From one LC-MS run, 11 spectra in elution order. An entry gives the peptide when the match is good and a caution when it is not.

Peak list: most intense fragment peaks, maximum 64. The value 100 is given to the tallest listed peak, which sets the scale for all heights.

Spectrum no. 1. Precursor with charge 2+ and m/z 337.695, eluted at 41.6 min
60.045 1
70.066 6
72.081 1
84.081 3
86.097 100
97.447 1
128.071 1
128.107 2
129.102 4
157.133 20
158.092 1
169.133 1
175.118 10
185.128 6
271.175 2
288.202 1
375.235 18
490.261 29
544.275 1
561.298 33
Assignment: unidentified
Precursor neutral mass: 673.375 Da

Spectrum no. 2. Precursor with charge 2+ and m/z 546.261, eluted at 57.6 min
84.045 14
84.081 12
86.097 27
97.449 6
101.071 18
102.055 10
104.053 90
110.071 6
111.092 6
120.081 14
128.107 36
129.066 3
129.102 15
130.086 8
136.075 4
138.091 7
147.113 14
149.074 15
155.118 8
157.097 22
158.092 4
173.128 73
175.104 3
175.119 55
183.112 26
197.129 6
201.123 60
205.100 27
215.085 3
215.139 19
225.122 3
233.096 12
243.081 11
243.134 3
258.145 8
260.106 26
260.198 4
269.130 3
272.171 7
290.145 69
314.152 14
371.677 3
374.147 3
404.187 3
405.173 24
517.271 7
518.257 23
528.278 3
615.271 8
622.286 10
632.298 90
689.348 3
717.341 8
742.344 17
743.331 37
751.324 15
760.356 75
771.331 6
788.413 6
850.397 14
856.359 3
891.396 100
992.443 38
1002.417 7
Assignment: not identified
Precursor neutral mass: 1090.507 Da

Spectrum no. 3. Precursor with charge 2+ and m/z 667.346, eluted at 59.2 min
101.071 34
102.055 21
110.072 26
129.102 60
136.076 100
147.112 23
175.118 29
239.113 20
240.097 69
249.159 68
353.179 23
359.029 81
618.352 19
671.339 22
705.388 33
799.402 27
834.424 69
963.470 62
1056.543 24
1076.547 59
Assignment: unidentified
Precursor neutral mass: 1332.677 Da

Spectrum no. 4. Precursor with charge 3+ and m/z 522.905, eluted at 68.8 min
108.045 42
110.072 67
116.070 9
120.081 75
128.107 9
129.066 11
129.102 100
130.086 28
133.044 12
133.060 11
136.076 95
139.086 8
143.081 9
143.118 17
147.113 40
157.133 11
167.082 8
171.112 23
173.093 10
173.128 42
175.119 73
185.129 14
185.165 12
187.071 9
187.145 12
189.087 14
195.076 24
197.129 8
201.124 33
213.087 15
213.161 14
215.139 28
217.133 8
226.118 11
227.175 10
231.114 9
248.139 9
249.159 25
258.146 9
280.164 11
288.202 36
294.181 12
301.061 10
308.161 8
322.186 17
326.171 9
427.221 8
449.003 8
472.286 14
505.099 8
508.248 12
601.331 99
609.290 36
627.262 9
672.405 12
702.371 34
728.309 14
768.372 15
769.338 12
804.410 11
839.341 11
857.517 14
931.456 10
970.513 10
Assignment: no peptide assigned
Precursor neutral mass: 1565.693 Da

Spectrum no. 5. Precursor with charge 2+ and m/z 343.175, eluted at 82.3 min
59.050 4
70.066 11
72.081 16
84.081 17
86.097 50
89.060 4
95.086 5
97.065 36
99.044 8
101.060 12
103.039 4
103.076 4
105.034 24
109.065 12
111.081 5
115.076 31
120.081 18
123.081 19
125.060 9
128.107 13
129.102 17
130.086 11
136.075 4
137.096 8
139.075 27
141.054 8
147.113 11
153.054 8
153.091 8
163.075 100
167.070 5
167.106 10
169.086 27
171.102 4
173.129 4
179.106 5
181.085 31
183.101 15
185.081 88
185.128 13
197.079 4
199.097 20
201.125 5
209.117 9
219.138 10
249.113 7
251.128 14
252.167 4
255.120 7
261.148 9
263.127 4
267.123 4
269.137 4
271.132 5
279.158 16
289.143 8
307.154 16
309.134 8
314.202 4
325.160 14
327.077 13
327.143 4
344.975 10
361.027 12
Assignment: no reliable match
Precursor neutral mass: 684.335 Da

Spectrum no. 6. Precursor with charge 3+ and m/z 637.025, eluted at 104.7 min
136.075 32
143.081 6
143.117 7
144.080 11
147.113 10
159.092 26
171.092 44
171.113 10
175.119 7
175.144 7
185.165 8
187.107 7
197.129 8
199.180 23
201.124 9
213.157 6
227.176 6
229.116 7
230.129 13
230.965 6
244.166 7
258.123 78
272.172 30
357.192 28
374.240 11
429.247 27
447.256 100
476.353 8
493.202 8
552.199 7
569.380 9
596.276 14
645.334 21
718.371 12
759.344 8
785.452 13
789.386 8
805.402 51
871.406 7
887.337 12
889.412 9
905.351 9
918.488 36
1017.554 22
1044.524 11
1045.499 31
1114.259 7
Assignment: not identified
Precursor neutral mass: 1908.053 Da

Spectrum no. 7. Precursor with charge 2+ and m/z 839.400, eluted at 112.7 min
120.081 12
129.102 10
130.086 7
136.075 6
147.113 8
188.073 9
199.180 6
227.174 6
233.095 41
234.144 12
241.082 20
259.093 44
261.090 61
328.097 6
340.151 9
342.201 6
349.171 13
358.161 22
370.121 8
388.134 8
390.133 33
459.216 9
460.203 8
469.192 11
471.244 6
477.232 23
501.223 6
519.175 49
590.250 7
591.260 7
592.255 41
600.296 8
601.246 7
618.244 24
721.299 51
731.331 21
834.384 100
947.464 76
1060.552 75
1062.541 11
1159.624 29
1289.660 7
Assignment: none found
Precursor neutral mass: 1676.785 Da

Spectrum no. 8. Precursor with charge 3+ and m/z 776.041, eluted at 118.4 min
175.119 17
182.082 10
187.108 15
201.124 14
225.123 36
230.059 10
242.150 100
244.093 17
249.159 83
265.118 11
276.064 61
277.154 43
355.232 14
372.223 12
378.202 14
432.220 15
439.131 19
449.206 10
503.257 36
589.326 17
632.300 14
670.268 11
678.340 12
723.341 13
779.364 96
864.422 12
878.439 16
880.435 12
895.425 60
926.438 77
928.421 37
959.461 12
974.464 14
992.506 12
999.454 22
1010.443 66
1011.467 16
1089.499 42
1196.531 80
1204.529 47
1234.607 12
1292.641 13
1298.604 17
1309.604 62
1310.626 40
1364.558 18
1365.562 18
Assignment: no peptide assigned
Precursor neutral mass: 2325.101 Da

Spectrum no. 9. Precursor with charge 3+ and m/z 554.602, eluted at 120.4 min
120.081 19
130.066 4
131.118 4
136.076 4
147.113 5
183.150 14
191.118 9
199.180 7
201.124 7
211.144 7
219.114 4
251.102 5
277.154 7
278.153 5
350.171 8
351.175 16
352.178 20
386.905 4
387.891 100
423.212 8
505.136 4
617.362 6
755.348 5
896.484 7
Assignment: no confident match
Precursor neutral mass: 1660.784 Da

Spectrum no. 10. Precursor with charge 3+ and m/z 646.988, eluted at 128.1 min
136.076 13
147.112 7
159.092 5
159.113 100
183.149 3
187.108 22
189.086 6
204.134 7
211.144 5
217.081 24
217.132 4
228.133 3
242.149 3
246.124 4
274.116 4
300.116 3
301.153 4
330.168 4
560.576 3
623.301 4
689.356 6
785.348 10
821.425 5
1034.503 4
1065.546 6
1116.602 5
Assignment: no reliable match
Precursor neutral mass: 1937.942 Da

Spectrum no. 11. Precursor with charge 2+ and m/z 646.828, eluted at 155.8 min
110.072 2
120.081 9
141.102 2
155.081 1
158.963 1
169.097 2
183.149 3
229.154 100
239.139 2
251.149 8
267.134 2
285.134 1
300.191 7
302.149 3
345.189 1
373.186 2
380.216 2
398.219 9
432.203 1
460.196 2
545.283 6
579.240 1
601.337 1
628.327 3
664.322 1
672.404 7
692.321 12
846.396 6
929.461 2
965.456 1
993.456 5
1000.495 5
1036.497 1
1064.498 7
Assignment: unknown
Precursor neutral mass: 1291.641 Da

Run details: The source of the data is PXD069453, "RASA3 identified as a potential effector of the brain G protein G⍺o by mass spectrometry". The analysed material came from Mus musculus. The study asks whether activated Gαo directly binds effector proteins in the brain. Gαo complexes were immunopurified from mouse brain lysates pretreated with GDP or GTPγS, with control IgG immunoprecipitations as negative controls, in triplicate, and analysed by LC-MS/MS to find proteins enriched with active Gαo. Sample details: material: whole brain lysate immunoprecipitate; treatment: control IgG IP; extract: gel plug in-gel tryptic digest. For digestion, trypsin was used. Recorded on Q Exactive Plus.